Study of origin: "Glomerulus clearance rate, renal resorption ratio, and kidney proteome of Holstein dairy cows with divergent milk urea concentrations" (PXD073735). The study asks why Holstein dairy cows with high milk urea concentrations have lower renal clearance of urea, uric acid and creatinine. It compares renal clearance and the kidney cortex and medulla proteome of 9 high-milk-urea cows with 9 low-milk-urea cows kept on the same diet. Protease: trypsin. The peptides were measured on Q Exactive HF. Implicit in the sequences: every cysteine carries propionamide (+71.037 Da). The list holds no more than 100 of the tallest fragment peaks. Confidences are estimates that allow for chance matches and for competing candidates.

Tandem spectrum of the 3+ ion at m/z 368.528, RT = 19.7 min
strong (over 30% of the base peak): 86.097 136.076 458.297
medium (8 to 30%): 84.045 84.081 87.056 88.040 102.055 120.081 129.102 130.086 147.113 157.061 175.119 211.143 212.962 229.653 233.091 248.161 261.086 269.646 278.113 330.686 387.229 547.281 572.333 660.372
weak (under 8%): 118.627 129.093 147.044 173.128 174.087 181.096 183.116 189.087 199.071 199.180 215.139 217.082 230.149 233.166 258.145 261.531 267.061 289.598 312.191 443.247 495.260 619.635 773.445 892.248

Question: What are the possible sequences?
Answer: NSELLDREK (confidence 99%)

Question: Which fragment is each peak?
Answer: 86.097 immonium L/I, 387.229 y6++, 84.081 immonium K-NH3, 129.102 y1-H2O, 147.113 y1, 87.056 a1, 330.686 y5++, 547.281 y4, 88.040 immonium D, 130.086 y1-NH3, 660.372 y5, 84.045 immonium E-H2O, 102.055 immonium E, 773.445 y6, 174.087 a2, 258.145 y2-H2O, 495.260 y8++, 443.247 internal-SELL

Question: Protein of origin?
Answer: Cadherin related family member 2 (CDHR2, A0ABI0NJ88), residues 622 to 630.

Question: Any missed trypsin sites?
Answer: Uncut after R7; total 1.